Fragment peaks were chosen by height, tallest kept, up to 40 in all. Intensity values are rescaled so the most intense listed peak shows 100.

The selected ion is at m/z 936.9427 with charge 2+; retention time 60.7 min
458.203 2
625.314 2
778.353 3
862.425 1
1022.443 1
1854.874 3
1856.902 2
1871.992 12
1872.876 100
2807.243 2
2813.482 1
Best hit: LRDFMDQQVDSYIDK
P(correct): 60%
Observed mass: 1871.871 Da
Matched peaks:
458.203 2 unknown
625.314 2 y(5)
778.353 3 b(6)
862.425 1 unknown
1022.443 1 unknown
1854.874 3 unknown
1856.902 2 unknown
1871.992 12 unknown
1872.876 100 prec
2807.243 2 unknown
2813.482 1 unknown

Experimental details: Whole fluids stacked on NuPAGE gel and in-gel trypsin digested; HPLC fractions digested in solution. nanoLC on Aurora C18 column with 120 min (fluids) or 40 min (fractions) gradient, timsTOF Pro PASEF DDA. Proteolysis: trypsin. For these measurements the instrument was timsTOF Pro.